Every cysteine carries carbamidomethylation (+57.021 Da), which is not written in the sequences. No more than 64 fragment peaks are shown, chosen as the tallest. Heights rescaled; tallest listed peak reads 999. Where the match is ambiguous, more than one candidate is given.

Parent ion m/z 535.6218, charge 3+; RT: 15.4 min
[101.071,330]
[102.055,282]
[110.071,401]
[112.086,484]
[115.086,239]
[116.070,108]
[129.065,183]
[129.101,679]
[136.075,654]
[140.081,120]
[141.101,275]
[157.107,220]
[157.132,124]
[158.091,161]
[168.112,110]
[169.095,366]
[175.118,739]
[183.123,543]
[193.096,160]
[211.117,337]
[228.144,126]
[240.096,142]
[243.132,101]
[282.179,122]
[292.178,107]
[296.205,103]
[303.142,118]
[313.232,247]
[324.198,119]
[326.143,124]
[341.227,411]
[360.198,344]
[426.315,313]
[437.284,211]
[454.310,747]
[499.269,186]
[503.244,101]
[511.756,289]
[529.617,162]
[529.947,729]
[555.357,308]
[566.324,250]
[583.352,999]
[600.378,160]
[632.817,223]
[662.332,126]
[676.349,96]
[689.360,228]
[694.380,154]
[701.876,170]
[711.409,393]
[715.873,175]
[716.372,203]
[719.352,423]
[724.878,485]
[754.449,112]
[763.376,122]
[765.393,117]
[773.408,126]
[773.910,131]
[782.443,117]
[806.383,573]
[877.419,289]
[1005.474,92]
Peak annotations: 101.071 -> immonium Q, 102.055 -> immonium E, 112.086 -> immonium R-NH3, 136.075 -> immonium Y, 157.107 -> y1-H2O, 158.091 -> y1-NH3, 175.118 -> y1, 211.117 -> b2-NH3, 228.144 -> b2, 243.132 -> internal LE, 292.178 -> b5++, 313.232 -> a3, 324.198 -> b3-NH3, 341.227 -> b3, 360.198 -> y3, 426.315 -> a4, 437.284 -> b4-NH3, 454.310 -> b4, 499.269 -> y4-NH3, 503.244 -> y9-NH3++, 511.756 -> y9++, 529.617 -> precursor-H2O+++, 529.947 -> precursor-NH3+++, 555.357 -> a5, 566.324 -> b5-NH3, 583.352 -> b5, 632.817 -> y11++, 662.332 -> y5-NH3, 689.360 -> y12++, 694.380 -> b6-NH3, 711.409 -> b6, 715.873 -> b13++, 716.372 -> b13++ iso1, 719.352 -> y6-NH3, 724.878 -> y13++, 754.449 -> a7, 782.443 -> b7, 806.383 -> y7-NH3, 877.419 -> y8-NH3, 1005.474 -> y9-NH3
Assignment: RAILEQASGYRGQR (0.99)
Formula: C67H113N25O21; Calculated mass: 1603.8543 Da; Precursor error: -6.7 ppm; Protein's organism: Streptomyces coelicolor; Neutral mass: 1603.844 Da; Stretches of unproven order: S8-R11, G12-Q13

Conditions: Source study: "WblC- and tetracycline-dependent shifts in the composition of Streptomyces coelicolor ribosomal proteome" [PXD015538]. Taxonomy: Streptomyces coelicolor A3(2). Sample conditions: strain: A3(2); material: 70S ribosome fraction; genotype: wild type; treatment: untreated. The peptides result from digestion with trypsin. Measured on Q Exactive (HCD).